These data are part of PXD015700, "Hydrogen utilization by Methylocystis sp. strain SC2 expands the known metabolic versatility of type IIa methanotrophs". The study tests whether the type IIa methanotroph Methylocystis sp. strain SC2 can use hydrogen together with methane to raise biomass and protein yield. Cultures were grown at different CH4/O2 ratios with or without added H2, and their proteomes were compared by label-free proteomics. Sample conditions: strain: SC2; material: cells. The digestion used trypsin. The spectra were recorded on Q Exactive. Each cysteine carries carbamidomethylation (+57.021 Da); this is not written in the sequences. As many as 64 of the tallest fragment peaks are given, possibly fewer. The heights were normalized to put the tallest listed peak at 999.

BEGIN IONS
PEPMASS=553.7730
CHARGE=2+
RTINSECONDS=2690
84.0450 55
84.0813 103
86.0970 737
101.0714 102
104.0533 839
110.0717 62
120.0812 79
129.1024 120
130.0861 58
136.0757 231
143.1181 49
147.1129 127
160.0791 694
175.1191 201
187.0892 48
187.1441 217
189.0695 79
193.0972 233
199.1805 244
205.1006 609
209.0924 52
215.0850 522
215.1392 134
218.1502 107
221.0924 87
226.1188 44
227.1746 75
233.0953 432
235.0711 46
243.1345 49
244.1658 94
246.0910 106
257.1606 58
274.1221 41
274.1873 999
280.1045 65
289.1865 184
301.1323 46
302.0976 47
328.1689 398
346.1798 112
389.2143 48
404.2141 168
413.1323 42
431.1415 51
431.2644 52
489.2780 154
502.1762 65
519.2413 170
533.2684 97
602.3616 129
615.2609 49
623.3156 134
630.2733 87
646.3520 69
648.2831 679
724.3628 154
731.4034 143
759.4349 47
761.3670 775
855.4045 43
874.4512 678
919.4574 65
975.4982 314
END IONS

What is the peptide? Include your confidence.
MTLIEDDAAK
Estimated confidence: 99%

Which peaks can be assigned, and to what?
147.1129 -> y1, 218.1502 -> y2, 289.1865 -> y3, 404.2141 -> y4, 519.2413 -> y5, 648.2831 -> y6, 761.3670 -> y7, 874.4512 -> y8, 975.4982 -> y9, 233.0953 -> b2, 346.1798 -> b3, 129.1024 -> y1-H2O, 130.0861 -> y1-NH3, 630.2733 -> y6-H2O, 215.0850 -> b2-H2O, 328.1689 -> b3-H2O, 205.1006 -> a2, 187.1441 -> int TL-CO, 199.1805 -> int LI-CO, 215.1392 -> int TL, 227.1746 -> int LI, 243.1345 -> int IE, 302.0976 -> int DDA, 431.1415 -> int EDDA, 84.0450 -> immonium E-H2O, 84.0813 -> immonium K-NH3, 86.0970 -> immonium L/I, 104.0533 -> immonium M
Probably co-isolated: MGGMEIATAAR [z=2] - 175.1191 -> y1, 189.0695 -> b2, 246.0910 -> b3, 489.2780 -> y5, 602.3616 -> y6, 731.4034 -> y7